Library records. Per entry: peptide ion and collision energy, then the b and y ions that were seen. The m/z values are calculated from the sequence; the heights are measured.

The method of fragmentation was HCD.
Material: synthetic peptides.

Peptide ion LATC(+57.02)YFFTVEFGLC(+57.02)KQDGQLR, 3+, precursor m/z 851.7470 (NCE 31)
175.119 | 60 [y1]; 185.128 | 78 [b2]; 286.176 | 20 [b3]; 288.203 | 12 [y2]; 473.283 | 77 [y4];
502.751 | 14 [y8++]; 587.803 | 16 [y10++]; 588.310 | 34 [y5]; 661.338 | 46 [y11++]; 716.369 | 51 [y6];
725.859 | 33 [y12++]; 775.393 | 40 [y13++]; 825.917 | 76 [y14++]; 844.464 | 35 [y7]; 899.451 | 90 [y15++];
972.985 | 95 [y16++]; 1004.494 | 71 [y8]; 1054.517 | 70 [y17++]; 1117.578 | 28 [y9]; 1134.532 | 32 [y18++];
1174.600 | 100 [y10]; 1185.056 | 18 [y19++]; 1321.668 | 86 [y11]; 1450.711 | 46 [y12]; 1549.779 | 12 [y13];
1650.827 | 26 [y14]

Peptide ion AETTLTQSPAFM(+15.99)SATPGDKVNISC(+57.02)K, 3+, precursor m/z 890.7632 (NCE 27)
147.113 | 4 [y1]; 201.087 | 42 [b2]; 302.135 | 22 [b3]; 307.143 | 11 [y2]; 394.175 | 25 [y3];
403.182 | 16 [b4]; 424.737 | 3 [y7++]; 482.250 | 1 [y8++]; 507.260 | 5 [y4]; 516.266 | 19 [b5];
559.287 | 24 [y10++]; 609.811 | 7 [y11++]; 617.314 | 12 [b6]; 621.302 | 13 [y5]; 645.330 | 1 [y12++];
688.846 | 3 [y13++]; 720.371 | 6 [y6]; 745.373 | 7 [b7]; 762.363 | 6 [y14++]; 832.405 | 8 [b8];
835.897 | 8 [y15++]; 848.466 | 9 [y7]; 871.416 | 5 [y16++]; 919.942 | 100 [y17++]; 963.458 | 90 [y18++];
1027.488 | 32 [y19++]; 1078.012 | 99 [y20++]; 1117.567 | 54 [y10]; 1134.554 | 25 [y21++]; 1185.077 | 13 [y22++];
1218.615 | 13 [y11]; 1235.601 | 9 [y23++]; 1289.652 | 5 [y12]; 1376.684 | 8 [y13]; 1523.719 | 4 [y14];
1670.788 | 2 [y15]

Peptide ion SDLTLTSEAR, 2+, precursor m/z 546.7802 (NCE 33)
175.119 | 38 [y1]; 203.066 | 33 [b2]; 246.156 | 29 [y2]; 316.150 | 19 [b3]; 417.198 | 28 [b4];
462.231 | 31 [y4]; 563.278 | 100 [y5]; 676.362 | 83 [y6]; 718.362 | 26 [b7]; 777.410 | 93 [y7];
890.494 | 23 [y8]

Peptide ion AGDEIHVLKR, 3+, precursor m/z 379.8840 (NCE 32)
129.066 | 22 [b2]; 175.119 | 49 [y1]; 244.093 | 3 [b3]; 303.214 | 14 [y2]; 326.716 | 80 [y5++];
383.258 | 24 [y6++]; 416.298 | 47 [y3]; 447.780 | 12 [y7++]; 505.293 | 17 [y8++]; 515.366 | 83 [y4];
533.804 | 44 [y9++]; 652.425 | 100 [y5]; 765.509 | 15 [y6]; 894.552 | 3 [y7]

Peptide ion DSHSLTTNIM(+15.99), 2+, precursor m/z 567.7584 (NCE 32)
166.053 | 100 [y1]; 279.137 | 23 [y2]; 340.125 | 12 [b3]; 393.180 | 1 [y3]; 427.157 | 17 [b4];
428.693 | 1 [b8++]; 494.228 | 2 [y4]; 540.241 | 15 [b5]; 641.289 | 11 [b6]; 742.337 | 5 [b7];
856.380 | 29 [b8]; 969.464 | 11 [b9]

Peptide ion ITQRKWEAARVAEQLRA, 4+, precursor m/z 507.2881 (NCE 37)
215.139 | 3 [b2]; 246.156 | 2 [y2]; 471.778 | 2 [y8++]; 487.299 | 3 [y4]; 507.296 | 21 [y9++];
542.815 | 14 [y10++]; 561.985 | 3 [y14+++]; 594.332 | 3 [b15+++]; 604.671 | 22 [y15+++]; 607.336 | 13 [y11++];
616.341 | 4 [y5]; 638.354 | 100 [y16+++]; 687.378 | 6 [y6]; 700.376 | 9 [y12++]; 764.423 | 6 [y13++];
770.423 | 2 [b13++]; 786.447 | 4 [y7]; 834.452 | 3 [b14++]

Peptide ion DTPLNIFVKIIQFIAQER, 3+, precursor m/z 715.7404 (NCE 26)
175.119 | 6 [y1]; 217.082 | 29 [b2]; 304.162 | 3 [y2]; 314.135 | 7 [b3]; 382.208 | 2 [y6++];
427.219 | 5 [b4]; 432.220 | 11 [y3]; 446.238 | 4 [y7++]; 502.780 | 1 [y8++]; 503.257 | 37 [y4];
541.262 | 6 [b5]; 571.334 | 2 [b10++]; 616.341 | 28 [y5]; 623.369 | 11 [y10++]; 627.876 | 2 [b11++];
654.346 | 15 [b6]; 672.904 | 19 [y11++]; 746.438 | 84 [y12++]; 763.410 | 37 [y6]; 765.440 | 5 [b13++];
802.980 | 39 [y13++]; 860.001 | 91 [y14++]; 891.468 | 40 [y7]; 900.483 | 7 [b8]; 916.543 | 23 [y15++];
965.070 | 100 [y16++]; 1004.552 | 14 [y8]; 1028.578 | 2 [b9]; 1117.636 | 7 [y9]; 1141.662 | 9 [b10];
1245.731 | 2 [y10]; 1254.746 | 2 [b11]

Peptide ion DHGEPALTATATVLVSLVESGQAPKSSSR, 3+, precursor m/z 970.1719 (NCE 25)
175.119 | 7 [y1]; 253.093 | 58 [b2]; 310.115 | 16 [b3]; 349.183 | 4 [y3]; 436.215 | 7 [y4];
439.157 | 100 [b4]; 459.244 | 4 [y9++]; 502.760 | 5 [y10++]; 564.310 | 3 [y5]; 567.281 | 4 [y11++];
583.278 | 10 [b12++]; 607.247 | 5 [b6]; 616.815 | 6 [y12++]; 632.812 | 8 [b13++]; 661.363 | 26 [y6];
673.357 | 4 [y13++]; 689.354 | 25 [b14++]; 716.873 | 5 [y14++]; 720.331 | 10 [b7]; 732.400 | 13 [y7];
738.888 | 11 [b15++]; 766.407 | 5 [y15++]; 782.404 | 7 [b16++]; 822.949 | 4 [y16++]; 860.458 | 6 [y8];
888.481 | 5 [b18++]; 892.416 | 4 [b9]; 917.480 | 18 [y9]; 953.002 | 3 [b19++]; 1004.512 | 20 [y10];
1009.050 | 5 [y20++]; 1044.568 | 9 [y21++]; 1095.092 | 14 [y22++]; 1124.576 | 5 [b23++]; 1133.555 | 31 [y11];
1151.634 | 5 [y23++]; 1232.623 | 22 [y12]; 1235.679 | 95 [y25++]; 1237.150 | 23 [b25++]; 1264.617 | 7 [b13];
1300.201 | 5 [y26++]; 1328.711 | 24 [y27++]; 1345.707 | 6 [y13]; 1377.701 | 3 [b14]; 1432.739 | 23 [y14];
1476.769 | 3 [b15]; 1531.807 | 11 [y15]; 1644.891 | 5 [y16]

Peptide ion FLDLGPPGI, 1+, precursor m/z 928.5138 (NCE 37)
132.102 | 1 [y1]; 189.123 | 2 [y2]; 261.160 | 7 [b2]; 286.176 | 68 [y3]; 376.187 | 14 [b3];
383.229 | 100 [y4]; 440.250 | 6 [y5]; 546.292 | 1 [b5]; 643.345 | 1 [b6]